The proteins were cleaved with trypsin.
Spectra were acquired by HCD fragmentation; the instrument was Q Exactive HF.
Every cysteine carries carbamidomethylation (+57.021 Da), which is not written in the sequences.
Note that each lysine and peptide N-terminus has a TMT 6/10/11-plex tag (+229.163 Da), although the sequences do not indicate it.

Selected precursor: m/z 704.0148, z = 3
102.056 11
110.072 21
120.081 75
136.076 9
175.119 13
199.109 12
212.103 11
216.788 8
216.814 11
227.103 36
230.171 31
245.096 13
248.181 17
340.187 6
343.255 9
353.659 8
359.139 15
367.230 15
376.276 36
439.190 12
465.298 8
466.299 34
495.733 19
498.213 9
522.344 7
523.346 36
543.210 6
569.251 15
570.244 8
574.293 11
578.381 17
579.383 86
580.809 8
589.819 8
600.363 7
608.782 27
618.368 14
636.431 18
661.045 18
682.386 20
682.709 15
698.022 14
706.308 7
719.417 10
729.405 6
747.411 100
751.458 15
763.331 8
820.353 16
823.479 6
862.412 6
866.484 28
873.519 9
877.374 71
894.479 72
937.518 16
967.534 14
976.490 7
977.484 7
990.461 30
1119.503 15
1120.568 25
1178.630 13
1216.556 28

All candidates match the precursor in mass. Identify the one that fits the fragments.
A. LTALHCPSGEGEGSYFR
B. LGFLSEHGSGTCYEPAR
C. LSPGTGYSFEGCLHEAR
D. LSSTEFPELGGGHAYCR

Option D, LSSTEFPELGGGHAYCR.

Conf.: confident, 99%
Explained peaks:
* 102.06 = Imm-E
* 110.07 = Imm-H
* 120.08 = Imm-F
* 136.08 = Imm-Y
* 175.12 = y(1)
* 199.11 = internal PE-CO
* 227.10 = internal PE
* 230.17 = whole tag
* 340.19 = internal PEL
* 343.26 = b(1)
* 353.66 = y(5)++
* 439.19 = y(8)++
* 495.73 = y(9)++
* 498.21 = y(3)
* 569.25 = y(4)
* 608.78 = y(11)++
* 618.37 = b(4)
* 706.31 = y(5)
* 719.42 = a(5)
* 729.41 = b(5)-H2O
* 747.41 = b(5)
* 763.33 = y(6)
* 820.35 = y(7)
* 866.48 = a(6)
* 877.37 = y(8)
* 894.48 = b(6)
* 990.46 = y(9)
* 1119.50 = y(10)
* 1120.57 = b(8)
* 1216.56 = y(11)